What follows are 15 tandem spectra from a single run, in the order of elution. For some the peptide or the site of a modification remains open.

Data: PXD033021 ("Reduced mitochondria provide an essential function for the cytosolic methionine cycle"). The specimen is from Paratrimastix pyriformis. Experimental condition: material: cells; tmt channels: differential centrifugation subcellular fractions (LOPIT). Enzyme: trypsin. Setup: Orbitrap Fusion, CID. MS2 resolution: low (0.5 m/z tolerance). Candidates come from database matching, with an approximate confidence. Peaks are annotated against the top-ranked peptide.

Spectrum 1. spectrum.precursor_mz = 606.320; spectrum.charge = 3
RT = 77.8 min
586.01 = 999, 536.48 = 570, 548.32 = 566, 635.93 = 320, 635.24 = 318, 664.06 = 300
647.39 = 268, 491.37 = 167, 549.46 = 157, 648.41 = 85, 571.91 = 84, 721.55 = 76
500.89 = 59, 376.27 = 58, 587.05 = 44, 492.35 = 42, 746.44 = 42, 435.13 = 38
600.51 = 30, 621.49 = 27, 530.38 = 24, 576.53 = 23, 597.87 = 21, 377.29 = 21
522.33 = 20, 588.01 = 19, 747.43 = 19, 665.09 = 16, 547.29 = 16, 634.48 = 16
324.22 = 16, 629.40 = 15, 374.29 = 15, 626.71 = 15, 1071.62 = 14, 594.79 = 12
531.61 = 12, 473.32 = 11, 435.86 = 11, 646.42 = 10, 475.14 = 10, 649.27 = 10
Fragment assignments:
376.27: y1
491.37: y2
548.32: y3
647.39: y4
746.44: y5
435.13: b5^2
500.89: b6^2
536.48: b7^2
586.01: b8^2
635.24: b9^2
664.06: b10^2
721.55: b11^2
530.38: y3-H2O
600.51: parent-H2O^3
377.29: y1 iso1
492.35: y2 iso1
549.46: y3 iso1
648.41: y4 iso1
747.43: y5 iso1
Ranked matches:
1. (+229.16)-HC(+57.02)NLDMAVVGN(+0.98)K(+229.16) - 0.99
PTMs: a TMT 6/10/11-plex tag on the N-terminus, carbamidomethylation on C2, deamidation on N11 and a TMT 6/10/11-plex tag on K12; Taxon: Paratrimastix pyriformis; Measured neutral mass: 1815.938 Da

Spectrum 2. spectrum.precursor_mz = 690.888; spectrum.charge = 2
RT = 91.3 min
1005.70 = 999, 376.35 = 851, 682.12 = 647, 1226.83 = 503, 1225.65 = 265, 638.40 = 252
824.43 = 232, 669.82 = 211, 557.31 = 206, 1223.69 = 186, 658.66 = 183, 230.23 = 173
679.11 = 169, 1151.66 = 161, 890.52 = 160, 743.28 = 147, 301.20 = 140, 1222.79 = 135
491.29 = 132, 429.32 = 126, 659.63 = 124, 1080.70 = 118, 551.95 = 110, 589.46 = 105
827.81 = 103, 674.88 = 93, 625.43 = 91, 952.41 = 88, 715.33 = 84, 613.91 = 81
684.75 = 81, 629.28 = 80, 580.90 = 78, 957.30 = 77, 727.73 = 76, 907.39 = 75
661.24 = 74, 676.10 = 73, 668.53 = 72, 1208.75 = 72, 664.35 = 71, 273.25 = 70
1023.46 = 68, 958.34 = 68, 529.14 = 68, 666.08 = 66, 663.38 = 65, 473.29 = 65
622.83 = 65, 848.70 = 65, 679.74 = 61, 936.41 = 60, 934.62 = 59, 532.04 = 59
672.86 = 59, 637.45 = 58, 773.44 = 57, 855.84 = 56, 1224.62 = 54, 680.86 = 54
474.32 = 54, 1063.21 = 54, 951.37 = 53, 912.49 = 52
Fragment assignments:
376.35: y1
491.29: y2
638.40: y3
824.43: y4
952.41: y5
1080.70: y6
301.20: b1
429.32: b2
557.31: b3
743.28: b4
890.52: b5
1005.70: b6
473.29: y2-H2O
934.62: y5-H2O
273.25: a1
682.12: parent-H2O^2
Ranked matches:
1. (+229.16)-AQQWFDK(+229.16) - 0.99
PTMs: a TMT 6/10/11-plex tag on the N-terminus and a TMT 6/10/11-plex tag on K7; Taxon: Paratrimastix pyriformis; Measured neutral mass: 1379.761 Da

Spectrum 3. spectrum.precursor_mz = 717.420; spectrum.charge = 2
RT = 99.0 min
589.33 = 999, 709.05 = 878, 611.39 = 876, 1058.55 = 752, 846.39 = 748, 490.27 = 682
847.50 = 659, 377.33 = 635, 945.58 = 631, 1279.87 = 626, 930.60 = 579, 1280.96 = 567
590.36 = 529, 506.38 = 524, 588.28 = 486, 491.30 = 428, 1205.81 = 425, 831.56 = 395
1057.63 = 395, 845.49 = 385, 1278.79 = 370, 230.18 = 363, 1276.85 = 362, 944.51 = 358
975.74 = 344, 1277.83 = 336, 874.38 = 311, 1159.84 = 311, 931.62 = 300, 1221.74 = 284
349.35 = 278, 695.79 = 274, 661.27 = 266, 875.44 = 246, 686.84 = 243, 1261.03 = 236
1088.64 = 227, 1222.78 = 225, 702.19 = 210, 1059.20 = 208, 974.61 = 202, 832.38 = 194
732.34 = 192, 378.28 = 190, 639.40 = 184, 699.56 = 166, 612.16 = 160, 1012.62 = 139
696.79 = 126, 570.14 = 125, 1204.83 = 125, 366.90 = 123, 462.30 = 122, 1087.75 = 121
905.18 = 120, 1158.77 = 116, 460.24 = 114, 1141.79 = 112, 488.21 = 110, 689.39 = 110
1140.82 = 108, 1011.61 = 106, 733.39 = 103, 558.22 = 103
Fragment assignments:
460.24: y4
588.28: y5
845.49: y7
944.51: y8
1057.63: y9
377.33: b1
490.27: b2
589.33: b3
846.39: b5
974.61: b6
1087.75: b7
1158.77: b8
699.56: b4-H2O
349.35: a1
462.30: a2
689.39: a4
378.28: b1 iso1
Ranked matches:
1. (+229.16)-FLVQEQLATR - 0.99
PTMs: a TMT 6/10/11-plex tag on the N-terminus; Taxon: Paratrimastix pyriformis; Measured neutral mass: 1432.825 Da

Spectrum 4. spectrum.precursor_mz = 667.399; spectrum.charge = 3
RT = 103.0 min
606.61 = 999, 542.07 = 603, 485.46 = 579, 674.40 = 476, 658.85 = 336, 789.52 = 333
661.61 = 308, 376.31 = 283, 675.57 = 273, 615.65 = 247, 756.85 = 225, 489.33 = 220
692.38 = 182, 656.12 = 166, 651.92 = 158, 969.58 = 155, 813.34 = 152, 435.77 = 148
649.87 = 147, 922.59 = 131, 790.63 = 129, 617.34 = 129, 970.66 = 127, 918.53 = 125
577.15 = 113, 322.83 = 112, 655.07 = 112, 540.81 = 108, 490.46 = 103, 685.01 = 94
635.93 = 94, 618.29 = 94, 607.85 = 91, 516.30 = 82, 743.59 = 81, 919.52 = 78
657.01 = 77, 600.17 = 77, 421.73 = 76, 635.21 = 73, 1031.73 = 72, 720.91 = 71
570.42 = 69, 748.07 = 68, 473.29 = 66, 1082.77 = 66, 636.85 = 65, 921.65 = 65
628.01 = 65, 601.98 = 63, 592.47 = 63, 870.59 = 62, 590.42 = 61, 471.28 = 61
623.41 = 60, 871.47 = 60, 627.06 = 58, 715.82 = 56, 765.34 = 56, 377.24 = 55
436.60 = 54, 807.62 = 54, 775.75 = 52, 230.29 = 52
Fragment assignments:
376.31: y1
489.33: y2
617.34: y3
674.40: y4
789.52: y5
918.53: y6
516.30: y7^2
743.59: y11^2
322.83: b3^2
870.59: b5
435.77: b5^2
969.58: b6
485.46: b6^2
1082.77: b7
542.07: b7^2
606.61: b8^2
692.38: b10^2
756.85: b11^2
813.34: b12^2
471.28: y2-H2O
655.07: b9-H2O^2
661.61: parent-H2O^3
377.24: y1 iso1
675.57: y4 iso1
790.63: y5 iso1
919.52: y6 iso1
Ranked matches:
1. (+229.16)-REELLVLEN(+0.98)GQLK(+229.16) - 0.95
PTMs: a TMT 6/10/11-plex tag on the N-terminus, deamidation on N9 and a TMT 6/10/11-plex tag on K13; Taxon: Paratrimastix pyriformis; Measured neutral mass: 1999.175 Da

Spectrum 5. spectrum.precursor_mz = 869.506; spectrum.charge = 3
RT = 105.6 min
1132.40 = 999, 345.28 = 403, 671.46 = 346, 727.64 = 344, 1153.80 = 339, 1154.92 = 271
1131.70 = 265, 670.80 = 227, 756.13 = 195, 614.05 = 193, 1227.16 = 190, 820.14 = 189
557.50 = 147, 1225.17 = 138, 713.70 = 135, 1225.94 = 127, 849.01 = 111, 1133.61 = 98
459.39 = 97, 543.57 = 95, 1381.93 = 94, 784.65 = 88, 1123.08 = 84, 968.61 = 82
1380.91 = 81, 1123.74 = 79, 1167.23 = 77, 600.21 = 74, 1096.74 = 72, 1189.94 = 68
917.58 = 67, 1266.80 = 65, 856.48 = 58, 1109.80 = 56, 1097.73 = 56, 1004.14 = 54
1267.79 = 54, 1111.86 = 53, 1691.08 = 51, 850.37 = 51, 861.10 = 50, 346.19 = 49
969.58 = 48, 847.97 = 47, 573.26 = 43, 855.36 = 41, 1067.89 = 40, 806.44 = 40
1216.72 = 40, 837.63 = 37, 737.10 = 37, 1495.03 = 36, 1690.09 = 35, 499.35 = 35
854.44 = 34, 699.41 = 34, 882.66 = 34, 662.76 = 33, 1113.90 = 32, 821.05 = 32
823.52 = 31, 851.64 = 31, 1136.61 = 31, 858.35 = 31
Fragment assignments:
499.35: y5
699.41: y7
968.61: y10
1153.80: y13
1266.80: y14
1380.91: y15
1690.09: y18
1067.89: y20^2
1131.70: y22^2
345.28: b1
917.58: b5
459.39: b5^2
1113.90: b7
557.50: b7^2
614.05: b8^2
727.64: b10^2
756.13: b11^2
784.65: b12^2
820.14: b13^2
1004.14: b17^2
1111.86: b20^2
1216.72: b22^2
1123.08: y22-H2O^2 or y22-NH3^2
969.58: y10 iso1
1154.92: y13 iso1
1267.79: y14 iso1
Ranked matches:
1. (+229.16)-N(+0.98)GASK(+229.16)PVINIGGATPAVTGGPIR - 0.95
PTMs: a TMT 6/10/11-plex tag on the N-terminus, deamidation on N1 and a TMT 6/10/11-plex tag on K5; Taxon: Paratrimastix pyriformis; Measured neutral mass: 2605.496 Da

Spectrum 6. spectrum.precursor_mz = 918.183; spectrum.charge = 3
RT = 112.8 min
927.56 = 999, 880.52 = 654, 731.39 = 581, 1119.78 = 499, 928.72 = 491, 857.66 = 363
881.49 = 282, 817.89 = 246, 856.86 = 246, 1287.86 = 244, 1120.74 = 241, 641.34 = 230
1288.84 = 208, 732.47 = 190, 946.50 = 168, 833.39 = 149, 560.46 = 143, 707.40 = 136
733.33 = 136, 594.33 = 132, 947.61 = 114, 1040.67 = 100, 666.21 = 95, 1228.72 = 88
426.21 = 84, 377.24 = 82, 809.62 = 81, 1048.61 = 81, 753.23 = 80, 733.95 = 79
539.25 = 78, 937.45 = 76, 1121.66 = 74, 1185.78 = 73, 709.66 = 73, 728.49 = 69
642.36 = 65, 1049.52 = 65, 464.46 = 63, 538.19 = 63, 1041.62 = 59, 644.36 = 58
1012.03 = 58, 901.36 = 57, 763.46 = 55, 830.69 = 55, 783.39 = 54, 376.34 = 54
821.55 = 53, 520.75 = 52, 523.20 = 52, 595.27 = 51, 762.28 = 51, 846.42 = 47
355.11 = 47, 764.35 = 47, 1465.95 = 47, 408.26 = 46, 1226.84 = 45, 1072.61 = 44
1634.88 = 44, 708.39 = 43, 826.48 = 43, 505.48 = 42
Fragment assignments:
376.34: y1
505.48: y2
731.39: y4
927.56: y6
464.46: y6^2
1040.67: y7
520.75: y7^2
1465.95: y12
817.89: y14^2
641.34: b5
809.62: b7
880.52: b8
1048.61: b10
1119.78: b11
560.46: b11^2
1287.86: b13
644.36: b13^2
728.49: b15^2
821.55: b17^2
856.86: b18^2
642.36: b5 iso1
732.47: y4 iso1
881.49: b8 iso1
928.72: y6 iso1
1041.62: y7 iso1
1049.52: b10 iso1
1120.74: b11 iso1
1288.84: b13 iso1
Ranked matches:
1. (+229.16)-ATPAAPAAPAAPAPAADALPVPEEK(+229.16) - 0.99
PTMs: a TMT 6/10/11-plex tag on the N-terminus and a TMT 6/10/11-plex tag on K25; Taxon: Paratrimastix pyriformis; Measured neutral mass: 2751.527 Da

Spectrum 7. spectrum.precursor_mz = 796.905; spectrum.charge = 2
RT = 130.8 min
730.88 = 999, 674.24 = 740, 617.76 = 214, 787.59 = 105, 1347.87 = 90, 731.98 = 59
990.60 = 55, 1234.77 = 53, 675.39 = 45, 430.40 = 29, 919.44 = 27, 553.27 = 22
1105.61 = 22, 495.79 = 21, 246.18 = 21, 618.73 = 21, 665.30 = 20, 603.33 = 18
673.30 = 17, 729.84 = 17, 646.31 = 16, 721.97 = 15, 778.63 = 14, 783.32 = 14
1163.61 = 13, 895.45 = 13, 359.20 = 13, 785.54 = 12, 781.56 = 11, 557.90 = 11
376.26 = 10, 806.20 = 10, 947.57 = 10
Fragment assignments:
246.18: y2
603.33: y5
674.24: y6
787.59: y7
430.40: b2
919.44: b6
990.60: b7
1105.61: b8
1234.77: b9
1347.87: b10
675.39: y6 iso1
Ranked matches:
1. (+229.16)-TVSEC(+57.02)LADELIN - 0.99
PTMs: a TMT 6/10/11-plex tag on the N-terminus and carbamidomethylation on C5; Taxon: Paratrimastix pyriformis; Measured neutral mass: 1591.795 Da

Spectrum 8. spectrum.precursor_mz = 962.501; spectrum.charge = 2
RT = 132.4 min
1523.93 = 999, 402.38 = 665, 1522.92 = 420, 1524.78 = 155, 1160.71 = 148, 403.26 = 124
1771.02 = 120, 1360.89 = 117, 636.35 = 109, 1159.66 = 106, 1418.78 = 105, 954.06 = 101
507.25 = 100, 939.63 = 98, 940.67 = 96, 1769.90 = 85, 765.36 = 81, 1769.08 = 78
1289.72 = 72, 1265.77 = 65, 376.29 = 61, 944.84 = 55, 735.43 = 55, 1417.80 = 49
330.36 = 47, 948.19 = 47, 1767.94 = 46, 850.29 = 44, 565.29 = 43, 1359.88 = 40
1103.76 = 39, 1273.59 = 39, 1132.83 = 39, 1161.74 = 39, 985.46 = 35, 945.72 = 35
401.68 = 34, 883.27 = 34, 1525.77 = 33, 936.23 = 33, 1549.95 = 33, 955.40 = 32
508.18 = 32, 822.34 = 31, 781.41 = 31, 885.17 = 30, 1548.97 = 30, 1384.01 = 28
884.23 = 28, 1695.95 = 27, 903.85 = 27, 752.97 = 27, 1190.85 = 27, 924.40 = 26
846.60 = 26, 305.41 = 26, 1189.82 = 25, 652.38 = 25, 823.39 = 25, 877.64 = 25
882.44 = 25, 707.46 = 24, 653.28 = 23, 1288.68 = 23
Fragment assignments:
376.29: y1
507.25: y2
636.35: y3
735.43: y4
882.44: y5
939.63: y6
1159.66: y8
1359.88: y10
1522.92: y11
402.38: b2
565.29: b3
652.38: b4
765.36: b5
822.34: b6
985.46: b7
1288.68: b10
1417.80: b11
403.26: b2 iso1
508.18: y2 iso1
Ranked matches:
1. (+229.16)-GN(+0.98)YSLGYGFVEMK(+229.16) - 0.95
PTMs: a TMT 6/10/11-plex tag on the N-terminus, deamidation on N2 and a TMT 6/10/11-plex tag on K13; Taxon: Paratrimastix pyriformis; Measured neutral mass: 1922.987 Da

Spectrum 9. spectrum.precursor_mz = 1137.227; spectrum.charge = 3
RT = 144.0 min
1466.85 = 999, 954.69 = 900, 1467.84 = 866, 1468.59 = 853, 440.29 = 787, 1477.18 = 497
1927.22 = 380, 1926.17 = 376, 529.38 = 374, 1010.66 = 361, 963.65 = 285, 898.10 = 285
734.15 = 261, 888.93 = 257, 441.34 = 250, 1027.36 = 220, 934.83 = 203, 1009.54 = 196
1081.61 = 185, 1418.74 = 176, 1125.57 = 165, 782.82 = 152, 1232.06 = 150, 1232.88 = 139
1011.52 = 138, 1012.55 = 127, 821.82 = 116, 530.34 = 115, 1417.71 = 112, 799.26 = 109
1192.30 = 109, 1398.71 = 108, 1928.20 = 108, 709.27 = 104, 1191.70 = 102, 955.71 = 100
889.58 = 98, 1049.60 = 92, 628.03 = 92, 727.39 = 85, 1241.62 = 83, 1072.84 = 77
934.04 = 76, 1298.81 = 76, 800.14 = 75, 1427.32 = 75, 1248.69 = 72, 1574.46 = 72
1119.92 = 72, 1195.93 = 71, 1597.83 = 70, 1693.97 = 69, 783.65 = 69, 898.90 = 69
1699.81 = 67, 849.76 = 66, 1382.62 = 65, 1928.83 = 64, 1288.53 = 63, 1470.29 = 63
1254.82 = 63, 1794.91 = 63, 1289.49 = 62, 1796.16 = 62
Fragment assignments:
440.29: y4
727.39: y7
1010.66: y10
1081.61: y11
1241.62: y12
1298.81: y13
1466.85: y15
734.15: y15^2
529.38: b3
1125.57: b9
1254.82: b10
628.03: b10^2
1417.71: b11
1693.97: b13
1794.91: b14
898.10: b14^2
1382.62: y26-H2O^2
441.34: y4 iso1
530.34: b3 iso1
1011.52: y10 iso1
1467.84: y15 iso1
Ranked matches:
1. (+229.16)-DLAPPSTTLEYFETM(+15.99)PAGC(+57.02)APADSTVPAPR at M+2 - 0.90
PTMs: a TMT 6/10/11-plex tag on the N-terminus, oxidation on M15 and carbamidomethylation on C19; Measured neutral mass: 3408.659 Da (M+2 peak)

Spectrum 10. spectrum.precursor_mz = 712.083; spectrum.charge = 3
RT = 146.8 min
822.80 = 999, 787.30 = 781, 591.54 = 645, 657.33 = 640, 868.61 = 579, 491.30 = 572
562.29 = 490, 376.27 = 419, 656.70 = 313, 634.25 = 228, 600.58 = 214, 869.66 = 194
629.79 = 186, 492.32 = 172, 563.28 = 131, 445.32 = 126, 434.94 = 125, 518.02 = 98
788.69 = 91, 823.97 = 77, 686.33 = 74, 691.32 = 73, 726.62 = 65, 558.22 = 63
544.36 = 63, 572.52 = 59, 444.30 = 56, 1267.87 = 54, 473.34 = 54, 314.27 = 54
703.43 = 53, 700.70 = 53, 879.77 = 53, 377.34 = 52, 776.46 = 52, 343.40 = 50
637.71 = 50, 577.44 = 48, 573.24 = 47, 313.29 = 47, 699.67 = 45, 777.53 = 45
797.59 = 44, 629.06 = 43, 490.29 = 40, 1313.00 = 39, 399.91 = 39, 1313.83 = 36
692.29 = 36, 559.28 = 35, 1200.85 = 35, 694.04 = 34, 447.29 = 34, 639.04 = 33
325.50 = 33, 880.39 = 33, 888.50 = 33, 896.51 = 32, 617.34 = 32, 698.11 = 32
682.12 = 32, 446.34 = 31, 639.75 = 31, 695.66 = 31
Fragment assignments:
376.27: y1
491.30: y2
562.29: y3
634.25: y9^2
896.51: y15^2
343.40: b1
444.30: b2
726.62: b5
868.61: b7
434.94: b7^2
600.58: b10^2
657.33: b11^2
787.30: b13^2
822.80: b14^2
473.34: y2-H2O
544.36: y3-H2O
788.69: y13-H2O^2
518.02: b9-H2O^2
591.54: b10-H2O^2
377.34: y1 iso1
492.32: y2 iso1
563.28: y3 iso1
869.66: b7 iso1
Ranked matches:
1. (+229.16)-LTPGQAAPSFLIFADK(+229.16) - 0.99
PTMs: a TMT 6/10/11-plex tag on the N-terminus and a TMT 6/10/11-plex tag on K16; Taxon: Paratrimastix pyriformis; Measured neutral mass: 2133.227 Da

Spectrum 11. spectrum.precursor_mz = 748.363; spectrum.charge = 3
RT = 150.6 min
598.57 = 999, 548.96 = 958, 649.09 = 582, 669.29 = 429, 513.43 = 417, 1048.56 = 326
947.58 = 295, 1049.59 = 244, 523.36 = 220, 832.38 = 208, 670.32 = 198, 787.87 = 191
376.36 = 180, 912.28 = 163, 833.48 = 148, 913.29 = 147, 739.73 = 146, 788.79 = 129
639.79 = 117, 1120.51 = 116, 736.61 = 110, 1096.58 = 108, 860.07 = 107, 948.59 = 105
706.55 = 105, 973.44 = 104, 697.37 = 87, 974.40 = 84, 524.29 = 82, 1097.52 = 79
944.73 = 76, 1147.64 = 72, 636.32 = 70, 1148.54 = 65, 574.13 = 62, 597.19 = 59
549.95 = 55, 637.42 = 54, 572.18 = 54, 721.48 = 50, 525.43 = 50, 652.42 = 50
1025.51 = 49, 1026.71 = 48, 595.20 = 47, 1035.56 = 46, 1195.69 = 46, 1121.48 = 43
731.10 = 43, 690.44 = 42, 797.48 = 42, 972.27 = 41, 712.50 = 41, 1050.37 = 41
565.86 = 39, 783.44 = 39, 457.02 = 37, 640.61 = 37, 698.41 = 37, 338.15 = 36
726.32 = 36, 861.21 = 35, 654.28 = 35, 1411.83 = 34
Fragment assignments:
338.15: y2
572.18: y4
669.29: y5
832.38: y6
947.58: y7
1048.56: y8
1147.64: y9
595.20: b3
726.32: b4
797.48: b5
912.28: b6
1025.51: b7
513.43: b7^2
1096.58: b8
548.96: b8^2
1195.69: b9
598.57: b9^2
649.09: b10^2
1411.83: b11
706.55: b11^2
787.87: b12^2
639.79: b10-H2O^2
697.37: b11-H2O^2
670.32: y5 iso1
948.59: y7 iso1
1049.59: y8 iso1
1097.52: b8 iso1
1148.54: y9 iso1
Ranked matches:
1. (+229.16)-SFMMADLAVTDYPSFYR - 0.99
PTMs: a TMT 6/10/11-plex tag on the N-terminus; Taxon: Paratrimastix pyriformis; Measured neutral mass: 2242.067 Da

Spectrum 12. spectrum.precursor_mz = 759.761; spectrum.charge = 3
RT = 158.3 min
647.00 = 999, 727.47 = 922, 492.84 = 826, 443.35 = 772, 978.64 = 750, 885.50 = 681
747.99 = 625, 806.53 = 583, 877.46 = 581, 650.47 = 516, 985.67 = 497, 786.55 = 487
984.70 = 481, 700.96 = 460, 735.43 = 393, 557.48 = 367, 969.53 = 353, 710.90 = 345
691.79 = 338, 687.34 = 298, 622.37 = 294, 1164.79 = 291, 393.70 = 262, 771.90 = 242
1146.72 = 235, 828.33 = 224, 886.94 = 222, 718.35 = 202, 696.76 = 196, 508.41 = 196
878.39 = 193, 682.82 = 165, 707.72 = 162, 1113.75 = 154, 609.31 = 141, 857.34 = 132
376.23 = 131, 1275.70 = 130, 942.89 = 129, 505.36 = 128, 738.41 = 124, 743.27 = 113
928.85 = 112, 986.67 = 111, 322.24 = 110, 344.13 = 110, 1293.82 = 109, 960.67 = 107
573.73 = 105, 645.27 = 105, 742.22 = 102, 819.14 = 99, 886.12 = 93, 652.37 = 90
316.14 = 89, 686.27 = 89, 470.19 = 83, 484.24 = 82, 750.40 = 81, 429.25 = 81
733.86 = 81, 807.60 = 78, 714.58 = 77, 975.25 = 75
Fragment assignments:
322.24: y2
508.41: y4
622.37: y5
735.43: y6
806.53: y7
877.46: y8
1293.82: y12
696.76: y13^2
687.34: b5
786.55: b6
984.70: b8
1113.75: b9
650.47: b11^2
700.96: b12^2
771.90: b14^2
1275.70: y12-H2O
727.47: b13-H2O^2
969.53: b18-H2O^2
885.50: b16^2 or b7
978.64: y9 or b18^2
807.60: y7 iso1
878.39: y8 iso1
Ranked matches:
1. (+229.16)-TLGSVVVVEN(+0.98)ATAAINSVFR - 0.95
PTMs: a TMT 6/10/11-plex tag on the N-terminus and deamidation on N10; Taxon: Paratrimastix pyriformis; Measured neutral mass: 2276.261 Da

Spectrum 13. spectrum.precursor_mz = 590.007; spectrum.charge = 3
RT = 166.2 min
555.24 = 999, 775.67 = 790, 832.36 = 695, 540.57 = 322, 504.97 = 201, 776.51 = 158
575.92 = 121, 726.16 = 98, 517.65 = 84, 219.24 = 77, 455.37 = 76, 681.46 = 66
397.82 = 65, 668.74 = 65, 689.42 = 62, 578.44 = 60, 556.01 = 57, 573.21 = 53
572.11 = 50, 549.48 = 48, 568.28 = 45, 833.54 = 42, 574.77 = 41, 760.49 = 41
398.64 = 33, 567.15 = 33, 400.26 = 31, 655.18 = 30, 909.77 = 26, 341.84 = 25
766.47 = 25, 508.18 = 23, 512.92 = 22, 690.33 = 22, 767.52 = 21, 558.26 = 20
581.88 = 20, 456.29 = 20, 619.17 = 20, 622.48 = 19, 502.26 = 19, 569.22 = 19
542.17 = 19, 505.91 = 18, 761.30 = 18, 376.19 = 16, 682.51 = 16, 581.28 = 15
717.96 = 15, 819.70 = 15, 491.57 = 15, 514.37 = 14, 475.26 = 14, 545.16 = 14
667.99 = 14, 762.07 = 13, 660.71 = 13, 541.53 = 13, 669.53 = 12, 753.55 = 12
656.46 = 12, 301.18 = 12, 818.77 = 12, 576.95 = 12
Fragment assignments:
219.24: y2
689.42: y7
760.49: y8
400.26: b2
681.46: b5
909.77: b7
504.97: b8^2
540.57: b9^2
575.92: b10^2
726.16: b13^2
775.67: b14^2
832.36: b15^2
682.51: b5 iso1
690.33: y7 iso1
761.30: y8 iso1
Ranked matches:
1. (+229.16)-AVPAILDVAANADVIS - 0.90
PTMs: a TMT 6/10/11-plex tag on the N-terminus; Taxon: Paratrimastix pyriformis; Measured neutral mass: 1766.999 Da

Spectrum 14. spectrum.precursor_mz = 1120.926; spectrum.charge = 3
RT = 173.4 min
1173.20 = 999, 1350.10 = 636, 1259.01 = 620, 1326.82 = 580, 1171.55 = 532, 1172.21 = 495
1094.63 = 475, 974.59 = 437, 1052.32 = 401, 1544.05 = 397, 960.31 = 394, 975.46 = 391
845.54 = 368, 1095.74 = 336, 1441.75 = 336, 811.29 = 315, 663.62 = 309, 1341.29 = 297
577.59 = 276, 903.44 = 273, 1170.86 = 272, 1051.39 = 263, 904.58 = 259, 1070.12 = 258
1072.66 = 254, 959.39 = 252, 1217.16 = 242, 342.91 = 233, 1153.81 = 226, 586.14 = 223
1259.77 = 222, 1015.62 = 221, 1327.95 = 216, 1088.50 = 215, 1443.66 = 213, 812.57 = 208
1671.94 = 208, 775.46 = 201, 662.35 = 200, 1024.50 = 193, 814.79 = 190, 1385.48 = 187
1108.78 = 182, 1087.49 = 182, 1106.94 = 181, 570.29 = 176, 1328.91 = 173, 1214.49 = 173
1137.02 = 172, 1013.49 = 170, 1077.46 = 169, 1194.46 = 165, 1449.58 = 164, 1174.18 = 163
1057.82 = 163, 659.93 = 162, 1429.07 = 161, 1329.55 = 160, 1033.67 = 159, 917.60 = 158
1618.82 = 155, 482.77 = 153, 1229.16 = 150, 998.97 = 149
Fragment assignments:
662.35: y6
775.46: y7
903.44: y8
974.59: y9
1087.49: y10
1326.82: y13
1441.75: y14
1051.39: y20^2
1094.63: y21^2
1194.46: y23^2
570.29: b3
811.29: b5
1072.66: b7
1171.55: b8
959.39: b15^2
1137.02: b19^2
1153.81: b8-H2O
1671.94: b13-NH3
1327.95: y13 iso1
Ranked matches:
1. (+229.16)-LQVLQC(+57.02)TVSPDFAQTDPAALAQLASSLER at M+2 - 0.70
2. (+229.16)-LQVLQ(+0.98)C(+57.02)TVSPDFAQTDPAALAQLASSLER at M+1 - 0.20
The extra dalton could be deamidation or an isotope peak.
Taxon: Paratrimastix pyriformis; Measured neutral mass: 3359.756 Da (M+2 peak)

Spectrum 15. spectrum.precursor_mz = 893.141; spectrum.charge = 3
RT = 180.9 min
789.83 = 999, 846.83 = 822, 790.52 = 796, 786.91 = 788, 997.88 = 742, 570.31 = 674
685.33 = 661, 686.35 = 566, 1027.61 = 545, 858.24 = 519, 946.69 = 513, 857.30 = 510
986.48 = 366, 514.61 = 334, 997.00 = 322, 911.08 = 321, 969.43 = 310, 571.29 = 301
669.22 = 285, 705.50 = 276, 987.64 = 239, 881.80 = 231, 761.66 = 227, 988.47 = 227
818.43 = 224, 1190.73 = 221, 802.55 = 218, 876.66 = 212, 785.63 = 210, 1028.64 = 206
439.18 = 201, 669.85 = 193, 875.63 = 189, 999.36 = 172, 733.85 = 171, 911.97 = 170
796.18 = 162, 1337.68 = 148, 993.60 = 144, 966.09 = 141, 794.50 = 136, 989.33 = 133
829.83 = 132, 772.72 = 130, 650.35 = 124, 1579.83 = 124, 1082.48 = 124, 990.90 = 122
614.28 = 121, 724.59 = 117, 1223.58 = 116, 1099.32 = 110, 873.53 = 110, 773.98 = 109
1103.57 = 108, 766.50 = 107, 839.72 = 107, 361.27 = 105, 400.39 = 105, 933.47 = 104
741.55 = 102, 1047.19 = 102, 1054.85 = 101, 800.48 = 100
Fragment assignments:
570.31: y5
685.33: y6
857.30: y8
986.48: y9
400.39: b2
614.28: b4
800.48: b6
1027.61: b8
1190.73: b9
1337.68: b10
733.85: b11^2
789.83: b12^2
846.83: b13^2
911.08: b14^2
946.69: b15^2
997.00: b16^2
1054.85: b17^2
969.43: y9-NH3
873.53: y15-H2O^2
966.09: y17-H2O^2
724.59: b11-H2O^2
571.29: y5 iso1
987.64: y9 iso1
1028.64: b8 iso1
Ranked matches:
1. (+229.16)-GLVDDANIYFQLLEATN(+0.98)PIANR - 0.70
2. (+229.16)-GLVDDANIYFQLLEATNPIAN(+0.98)R - 0.25
Positional isomers that this scan does not fully resolve.
Taxon: Paratrimastix pyriformis; Measured neutral mass: 2676.401 Da